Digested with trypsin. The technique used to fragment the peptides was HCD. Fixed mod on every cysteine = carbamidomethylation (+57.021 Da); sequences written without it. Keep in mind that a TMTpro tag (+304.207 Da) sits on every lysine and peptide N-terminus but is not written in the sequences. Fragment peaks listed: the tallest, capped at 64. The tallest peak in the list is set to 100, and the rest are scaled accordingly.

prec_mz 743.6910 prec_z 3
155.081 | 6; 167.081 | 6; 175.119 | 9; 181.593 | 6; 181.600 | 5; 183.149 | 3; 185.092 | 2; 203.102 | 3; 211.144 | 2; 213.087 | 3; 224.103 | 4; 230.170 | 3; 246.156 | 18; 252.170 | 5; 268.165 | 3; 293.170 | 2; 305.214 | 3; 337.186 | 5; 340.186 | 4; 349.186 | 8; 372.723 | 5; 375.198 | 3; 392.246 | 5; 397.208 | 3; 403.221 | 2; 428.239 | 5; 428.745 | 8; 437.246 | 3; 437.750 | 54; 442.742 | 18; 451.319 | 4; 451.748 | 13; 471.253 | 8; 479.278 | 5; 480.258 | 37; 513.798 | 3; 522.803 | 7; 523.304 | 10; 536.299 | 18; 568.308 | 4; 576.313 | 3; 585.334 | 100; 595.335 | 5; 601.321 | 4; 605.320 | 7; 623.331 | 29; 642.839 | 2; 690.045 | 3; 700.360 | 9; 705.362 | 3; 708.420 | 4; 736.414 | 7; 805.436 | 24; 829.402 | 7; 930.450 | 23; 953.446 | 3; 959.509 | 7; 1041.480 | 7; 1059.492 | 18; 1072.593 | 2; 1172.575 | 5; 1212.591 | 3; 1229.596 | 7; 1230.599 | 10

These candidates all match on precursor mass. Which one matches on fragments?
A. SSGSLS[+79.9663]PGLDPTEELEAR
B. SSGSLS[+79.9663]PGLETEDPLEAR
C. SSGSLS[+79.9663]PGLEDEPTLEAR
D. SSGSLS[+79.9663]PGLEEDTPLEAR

B (SSGSLS[+79.9663]PGLETEDPLEAR). Count of matched b and y ions: 11 for A, 16 for B, 12 for C and 14 for D.

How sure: 0.99
Ions assigned: 175.119 -> y1 +R; 246.156 -> y2 +A; 375.198 -> y3 +E; 585.334 -> y5 +PL; 293.170 -> y5²⁺; 700.360 -> y6 +D; 829.402 -> y7 +E; 930.450 -> y8 +T; 1059.492 -> y9 +E; 1172.575 -> y10 +L; 1229.596 -> y11 +G; 392.246 -> b1 +S; 479.278 -> b2 +S; 536.299 -> b3 +G; 623.331 -> b4 +S; 736.414 -> b5 +L; 471.253 -> y4-NH3; 568.308 -> y5-NH3; 1041.480 -> y9-H2O; 605.320 -> b4-H2O; 805.436 -> b6-H3PO4; 959.509 -> b8-H3PO4; 1072.593 -> b9-H3PO4; 595.335 -> a4; 708.420 -> a5; 155.081 -> internal PG; 183.149 -> internal PL-CO; 185.092 -> internal DP-CO; 211.144 -> internal PL; 213.087 -> internal DP; 268.165 -> internal PGL; 340.186 -> internal PLE; 397.208 -> internal PGLE; 305.214 -> intact tag; 1230.599 -> y11 iso1